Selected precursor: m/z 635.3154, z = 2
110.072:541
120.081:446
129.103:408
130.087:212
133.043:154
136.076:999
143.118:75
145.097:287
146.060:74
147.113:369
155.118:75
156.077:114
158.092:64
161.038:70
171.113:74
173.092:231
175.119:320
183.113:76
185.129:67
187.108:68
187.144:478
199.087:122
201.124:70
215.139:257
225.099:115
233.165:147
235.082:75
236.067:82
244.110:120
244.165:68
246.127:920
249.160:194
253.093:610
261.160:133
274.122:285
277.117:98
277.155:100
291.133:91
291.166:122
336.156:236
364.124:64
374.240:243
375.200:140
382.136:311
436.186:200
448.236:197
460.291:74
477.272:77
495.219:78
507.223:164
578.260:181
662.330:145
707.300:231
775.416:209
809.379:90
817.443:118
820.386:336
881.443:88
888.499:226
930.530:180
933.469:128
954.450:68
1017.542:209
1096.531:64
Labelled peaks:
- 175.119: y1
- 448.236: y3
- 662.330: y5
- 775.416: y6
- 888.499: y7
- 1017.542: y8
- 253.093: b2
- 382.136: b3
- 495.219: b4
- 158.092: y1-NH3
- 235.082: b2-H2O
- 364.124: b3-H2O
- 225.099: a2
- 110.072: H immonium
- 133.043: C(cam) immonium
Call: DHELIVDC[Carbamidomethyl]LR
Confidence: 0.50
Also possible: DHEIIVDC[Carbamidomethyl]LR 0.50

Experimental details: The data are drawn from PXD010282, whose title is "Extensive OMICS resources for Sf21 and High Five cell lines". The study's record names Spodoptera frugiperda and Trichoplusia ni. The sample: strain: Sf21; material: cells; extract: tryptic peptides, high pH reversed-phase prefractionated; method: MaxQuant Andromeda peak list, HCD FTMS. Protein digestion was performed with trypsin. Where isotope peaks gave a fragment's charge, it was converted to its singly charged m/z.